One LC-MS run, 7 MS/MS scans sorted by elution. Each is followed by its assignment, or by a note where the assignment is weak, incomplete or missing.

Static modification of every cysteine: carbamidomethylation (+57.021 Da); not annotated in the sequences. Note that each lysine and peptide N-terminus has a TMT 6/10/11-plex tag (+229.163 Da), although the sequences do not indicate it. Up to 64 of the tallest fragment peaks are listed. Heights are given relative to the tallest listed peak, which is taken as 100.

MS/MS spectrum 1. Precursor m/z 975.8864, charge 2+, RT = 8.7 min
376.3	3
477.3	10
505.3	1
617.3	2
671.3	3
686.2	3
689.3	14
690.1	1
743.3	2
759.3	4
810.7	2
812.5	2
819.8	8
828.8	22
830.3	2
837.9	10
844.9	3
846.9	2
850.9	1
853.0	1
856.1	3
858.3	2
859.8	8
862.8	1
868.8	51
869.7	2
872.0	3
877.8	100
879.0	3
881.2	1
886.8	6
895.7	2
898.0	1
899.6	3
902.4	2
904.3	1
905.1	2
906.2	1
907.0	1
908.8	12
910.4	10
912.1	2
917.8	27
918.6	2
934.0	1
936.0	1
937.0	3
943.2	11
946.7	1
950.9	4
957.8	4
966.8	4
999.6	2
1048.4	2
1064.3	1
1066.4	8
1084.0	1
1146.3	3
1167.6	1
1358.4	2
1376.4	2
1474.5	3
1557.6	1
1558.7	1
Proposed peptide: YSHS[Phospho]GS[Phospho]SS[Phospho]PDTK
Match confidence: about even
Lower-ranked matches: YSHS[Phospho]GSS[Phospho]S[Phospho]PDTK (less likely); YS[Phospho]HSGS[Phospho]SS[Phospho]PDTK (less likely)
Neutral mass: 1949.758 Da
Marked peaks for the leading candidate: y1 at 376.3 | y2 at 477.3 | b3 at 617.3 | y4-H2O at 671.3 | b4-H3PO4 at 686.2 | y4 at 689.3 | b5-H3PO4 at 743.3 | y5 at 856.1 | b6-H3PO4 at 910.4 | y6 at 943.2 | precursor-H2O^2 at 966.8 | b10-H3PO4 at 1376.4 | b10 at 1474.5

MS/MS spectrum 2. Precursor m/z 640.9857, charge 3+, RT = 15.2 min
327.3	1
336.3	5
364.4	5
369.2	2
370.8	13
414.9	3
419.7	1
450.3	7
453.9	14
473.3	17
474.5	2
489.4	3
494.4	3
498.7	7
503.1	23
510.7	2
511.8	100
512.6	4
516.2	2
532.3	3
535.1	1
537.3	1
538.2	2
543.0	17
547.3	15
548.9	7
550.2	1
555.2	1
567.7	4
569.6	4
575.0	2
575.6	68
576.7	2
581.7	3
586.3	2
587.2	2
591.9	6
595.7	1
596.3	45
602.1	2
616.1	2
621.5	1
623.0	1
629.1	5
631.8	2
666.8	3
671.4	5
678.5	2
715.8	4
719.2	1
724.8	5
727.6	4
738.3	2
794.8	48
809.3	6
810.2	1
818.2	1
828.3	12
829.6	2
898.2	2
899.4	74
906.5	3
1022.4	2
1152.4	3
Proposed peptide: PNNSGEAPSS[Phospho]PTPK
Match confidence: almost certain
Chemical formula: C73[13C]8H132N19[15N]2O30P
Theoretical neutral mass: 1919.9396 Da
Intensity explained: 46%
Backbone bonds with an ion: 4 of 13
Neutral mass: 1919.935 Da
Marked peaks: y4^2 at 336.3 | y5-H3PO4^2 at 370.8 | b7^2 at 450.3 | y2 at 473.3 | y7-H2O^2 or y7-NH3^2 at 503.1 | y7^2 at 511.8 | y8^2 at 547.3 | y4 at 671.4 | b6 at 828.3 | b7 at 899.4 | b10-H3PO4 at 1152.4

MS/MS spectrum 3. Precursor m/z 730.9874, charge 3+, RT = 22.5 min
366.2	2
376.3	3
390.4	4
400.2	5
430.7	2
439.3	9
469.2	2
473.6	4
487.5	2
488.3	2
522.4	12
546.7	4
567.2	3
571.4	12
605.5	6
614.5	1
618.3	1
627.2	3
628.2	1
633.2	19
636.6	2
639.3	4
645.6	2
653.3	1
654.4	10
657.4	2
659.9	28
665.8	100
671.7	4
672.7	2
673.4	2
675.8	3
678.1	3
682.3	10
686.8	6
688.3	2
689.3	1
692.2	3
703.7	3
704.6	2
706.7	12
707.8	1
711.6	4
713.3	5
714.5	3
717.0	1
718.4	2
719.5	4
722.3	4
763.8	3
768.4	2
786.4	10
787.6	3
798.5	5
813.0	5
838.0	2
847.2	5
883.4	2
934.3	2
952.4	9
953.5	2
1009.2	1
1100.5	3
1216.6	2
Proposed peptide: STPLASPS[Phospho]PS[Phospho]PGRS[Phospho]PQR
Match confidence: highly likely
Chemical formula: C80[13C]4H143N25[15N]O36P3
Theoretical neutral mass: 2189.9476 Da
Intensity explained: 28%
Backbone bonds with an ion: 5 of 16
Neutral mass: 2189.940 Da
Marked peaks: y7^2 at 439.3 | y9-H3PO4^2 or y8^2 at 522.4 | y4 at 567.2 | y9^2 at 571.4 | y11-H3PO4^2 at 654.4 | b11-H3PO4^2 at 657.4 | y6-H3PO4 at 682.3 | b11^2 at 706.7 | b13-H3PO4^2 at 763.8 | b6 at 786.4 | b6 13C at 787.6 | b13^2 at 813.0 | b14-H3PO4^2 at 847.2 | b8-H3PO4 at 952.4 | b8-H3PO4 13C at 953.5 | b10-H3PO4 at 1216.6

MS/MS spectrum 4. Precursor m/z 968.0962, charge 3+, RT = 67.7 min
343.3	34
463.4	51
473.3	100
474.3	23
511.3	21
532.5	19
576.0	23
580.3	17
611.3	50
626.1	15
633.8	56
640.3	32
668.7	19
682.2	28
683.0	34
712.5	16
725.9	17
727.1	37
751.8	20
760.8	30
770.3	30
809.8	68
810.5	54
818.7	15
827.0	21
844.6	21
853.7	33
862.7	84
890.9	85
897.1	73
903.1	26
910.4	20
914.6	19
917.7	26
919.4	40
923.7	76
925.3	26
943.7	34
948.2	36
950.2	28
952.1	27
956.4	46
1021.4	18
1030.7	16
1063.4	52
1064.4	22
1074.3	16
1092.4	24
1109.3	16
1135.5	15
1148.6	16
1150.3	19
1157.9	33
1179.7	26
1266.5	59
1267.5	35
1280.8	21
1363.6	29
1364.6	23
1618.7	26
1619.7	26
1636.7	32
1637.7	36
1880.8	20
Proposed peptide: LPAS[Phospho]PSGSEDLSSVSS[Phospho]SPTSS[Phospho]PK
Match confidence: about even
Lower-ranked matches: LPAS[Phospho]PSGSEDLSSVSSS[Phospho]PTSS[Phospho]PK (less likely); LPAS[Phospho]PSGSEDLSSVS[Phospho]SSPTSS[Phospho]PK (less likely)
Neutral mass: 2901.267 Da
Marked peaks for the leading candidate: b1 at 343.3 | y6^2 at 463.4 | y2 at 473.3 | y2 13C at 474.3 | b3 at 511.3 | b4-H3PO4 at 580.3 | y9^2 or b11-H3PO4^2 at 633.8 | y3 at 640.3 | b11^2 at 682.2 | b12^2 at 725.9 | y11^2 at 727.1 | y12^2 at 770.3 | b14-H2O^2 at 809.8 | y13^2 at 827.0 | b15-H2O^2 at 853.7 | b15^2 at 862.7 | b16-H3PO4^2 at 897.1 | y7-H3PO4 at 914.6 | b7 at 919.4 | y17^2 at 1021.4 | b9 at 1135.5 | y9 at 1266.5 | y9 13C at 1267.5 | y22^2 at 1280.8 | b11 at 1363.6 | b11 13C at 1364.6 | b14-H2O at 1618.7 | b14-H2O 13C at 1619.7 | b14 at 1636.7 | b14 13C at 1637.7

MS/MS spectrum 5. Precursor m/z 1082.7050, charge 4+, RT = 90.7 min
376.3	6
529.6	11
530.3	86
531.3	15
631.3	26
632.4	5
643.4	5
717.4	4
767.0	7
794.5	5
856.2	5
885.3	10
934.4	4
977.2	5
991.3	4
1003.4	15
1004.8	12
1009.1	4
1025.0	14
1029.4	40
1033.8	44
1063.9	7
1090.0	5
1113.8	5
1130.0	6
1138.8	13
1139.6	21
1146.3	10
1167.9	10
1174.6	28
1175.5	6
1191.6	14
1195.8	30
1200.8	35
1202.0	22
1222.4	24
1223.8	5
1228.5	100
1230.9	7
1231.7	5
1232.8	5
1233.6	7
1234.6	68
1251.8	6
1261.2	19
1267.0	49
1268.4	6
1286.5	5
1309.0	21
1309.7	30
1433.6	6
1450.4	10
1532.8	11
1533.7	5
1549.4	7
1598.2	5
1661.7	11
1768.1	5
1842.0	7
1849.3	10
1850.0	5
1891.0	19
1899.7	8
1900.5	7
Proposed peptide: QLGDSSGEGPEFVEEEEEVALRS[Phospho]DS[Phospho]EGS[Phospho]DYTPGK
Match confidence: more likely than not
Neutral mass: 4326.791 Da
Marked peaks: y1 at 376.3 | y3 at 530.3 | y3 13C at 531.3 | y4 at 631.3 | y4 13C at 632.4 | b4 at 643.4 | y5 at 794.5 | y13-H3PO4^2 at 885.3 | y13^2 at 934.4 | b8 at 1003.4 | b17^2 at 1025.0 | b19-H2O^2 at 1130.0 | b19^2 or y28-H3PO4^3 at 1138.8 | b20^2 at 1174.6 | b21-H2O^2 at 1222.4 | b21^2 at 1230.9 | b11 at 1286.5 | b22^2 at 1309.0 | b12 at 1433.6 | b24^2 at 1450.4 | b13 at 1532.8 | b26-H3PO4^2 at 1549.4 | b26^2 at 1598.2 | b14 at 1661.7 | b30^2 at 1849.3 | b31-H2O^2 at 1891.0 | b31^2 or b32-H3PO4^2 at 1899.7

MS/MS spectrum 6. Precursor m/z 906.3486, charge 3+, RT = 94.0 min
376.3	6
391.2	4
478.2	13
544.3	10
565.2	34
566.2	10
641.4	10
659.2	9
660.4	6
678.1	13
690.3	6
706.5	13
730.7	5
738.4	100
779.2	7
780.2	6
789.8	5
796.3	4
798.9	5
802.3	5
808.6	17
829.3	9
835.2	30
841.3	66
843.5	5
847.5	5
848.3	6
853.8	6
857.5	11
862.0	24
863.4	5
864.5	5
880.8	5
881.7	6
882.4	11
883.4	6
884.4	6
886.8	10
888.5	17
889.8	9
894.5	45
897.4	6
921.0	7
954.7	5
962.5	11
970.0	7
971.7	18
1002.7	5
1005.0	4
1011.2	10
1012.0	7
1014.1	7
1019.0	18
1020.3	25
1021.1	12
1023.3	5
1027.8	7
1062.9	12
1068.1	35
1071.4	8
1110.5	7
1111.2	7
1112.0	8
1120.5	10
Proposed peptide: LSLFS[Phospho]DGDS[Phospho]S[Phospho]ESEDTLSSSER
Match confidence: about even
Lower-ranked matches: LS[Phospho]LFSDGDS[Phospho]S[Phospho]ESEDTLSSSER (less likely); LS[Phospho]LFS[Phospho]DGDS[Phospho]SESEDTLSSSER (less likely); LSLFS[Phospho]DGDSS[Phospho]ES[Phospho]EDTLSSSER (less likely)
Neutral mass: 2716.024 Da
Marked peaks for the leading candidate: y3 at 391.2 | y4 at 478.2 | y5 at 565.2 | y5 13C at 566.2 | y6 at 678.1 | b4 at 690.3 | y13-H3PO4^2 at 738.4 | b12-H3PO4^2 at 798.9 | a5 at 829.3 | b5 at 857.5 | b13-H3PO4^2 at 863.4 | y8 at 894.5 | b14-H3PO4^2 at 921.0 | b14^2 at 970.0 | b15-H3PO4^2 at 971.7 | b15^2 at 1020.3 | y9 at 1023.3 | b16-H3PO4^2 at 1027.8 | b16-H2O^2 at 1068.1 | b17-H3PO4^2 at 1071.4 | y10 at 1110.5 | b17^2 at 1120.5

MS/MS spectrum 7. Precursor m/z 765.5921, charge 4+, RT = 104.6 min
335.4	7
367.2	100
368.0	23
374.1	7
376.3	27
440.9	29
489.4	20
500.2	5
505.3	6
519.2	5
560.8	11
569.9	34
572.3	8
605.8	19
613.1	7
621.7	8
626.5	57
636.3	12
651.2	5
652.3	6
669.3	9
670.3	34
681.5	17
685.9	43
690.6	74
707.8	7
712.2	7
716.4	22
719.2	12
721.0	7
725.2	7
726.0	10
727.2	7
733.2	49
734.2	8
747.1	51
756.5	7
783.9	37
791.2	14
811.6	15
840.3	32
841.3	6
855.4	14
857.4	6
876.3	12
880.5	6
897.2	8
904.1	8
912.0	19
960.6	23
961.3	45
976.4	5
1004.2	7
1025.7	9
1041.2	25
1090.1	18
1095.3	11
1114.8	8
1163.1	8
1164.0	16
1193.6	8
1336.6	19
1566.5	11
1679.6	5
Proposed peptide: ELS[Phospho]EES[Phospho]EDEELQLEEFPM[Oxidation]LK at M+1
Match confidence: almost certain
Chemical formula: C120[13C]8H204N24[15N]2O53P2S
Theoretical neutral mass: 3057.3472 Da
Intensity explained: 73%
Backbone bonds with an ion: 14 of 19
Neutral mass: 3058.339 Da (M+1 peak)
Marked peaks: y4^2 at 367.2 | y1 at 376.3 | y5^2 at 440.9 | y2 at 489.4 | y6^2 at 505.3 | y7^2 at 569.9 | b8-H3PO4^2 at 605.8 | y8^2 at 626.5 | y3 at 636.3 | b4-H3PO4 at 670.3 | y9^2 at 690.6 | y4-NH3 at 716.4 | y4 at 733.2 | y4 13C at 734.2 | y10^2 at 747.1 | b10^2 at 783.9 | b11-H3PO4^2 at 791.2 | y11^2 at 811.6 | b11^2 at 840.3 | b12-H3PO4^2 at 855.4 | y12^2 at 876.3 | y5 at 880.5 | b5 at 897.2 | b13-H3PO4^2 at 912.0 | b13^2 at 961.3 | b14-H3PO4^2 at 976.4 | b14^2 at 1025.7 | b15-H3PO4^2 at 1041.2 | b15^2 at 1090.1 | b7-H3PO4 at 1095.3 | b16-H3PO4^2 at 1114.8 | b17-H3PO4^2 at 1163.1 | b7 at 1193.6 | b10 at 1566.5 | b11 at 1679.6

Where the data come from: The sample was taken from Homo sapiens. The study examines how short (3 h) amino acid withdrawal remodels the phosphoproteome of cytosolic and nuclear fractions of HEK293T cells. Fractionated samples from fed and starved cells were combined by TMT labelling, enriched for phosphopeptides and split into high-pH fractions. Nuclear/cytosolic fractionation; LysC/trypsin digestion, TMT labelling and pooling, Fe-NTA phosphopeptide enrichment, high-pH reversed-phase fractionation (6 fractions); nanoLC on Accucore150 C18, Orbitrap Fusion Lumos, SPS-MS3 TMT. Sample conditions: strain: HEK293T; material: cells; extract: phosphopeptide enrichment (Fe-NTA); fraction: 3. Proteolysis: trypsin. Instrument: Orbitrap Fusion Lumos (fragmentation by CID). Fragment m/z values are accurate only to about 0.5.